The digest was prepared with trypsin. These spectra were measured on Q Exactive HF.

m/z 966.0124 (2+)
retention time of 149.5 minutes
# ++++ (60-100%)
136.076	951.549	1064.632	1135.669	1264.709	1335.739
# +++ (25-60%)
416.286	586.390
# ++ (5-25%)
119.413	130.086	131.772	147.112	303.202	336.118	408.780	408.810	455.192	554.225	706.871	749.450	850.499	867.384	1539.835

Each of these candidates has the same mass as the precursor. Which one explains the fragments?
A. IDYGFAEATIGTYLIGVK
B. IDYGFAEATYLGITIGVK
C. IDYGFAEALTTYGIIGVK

C - IDYGFAEALTTYGIIGVK. Matched b and y ions stand at 10 for A, 9 for B and 13 for C.

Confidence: 0.99
Assigned peaks: 951.549 = y9, 1064.632 = y10, 136.076 = imm Y, 1335.739 = y13, 1135.669 = y11, 1264.709 = y12, 586.390 = y6, 416.286 = y4, 850.499 = y8, 303.202 = y3, 1539.835 = y15, 147.112 = y1, 749.450 = y7, 336.118 = internal DYG, 867.384 = b8, 130.086 = y1-17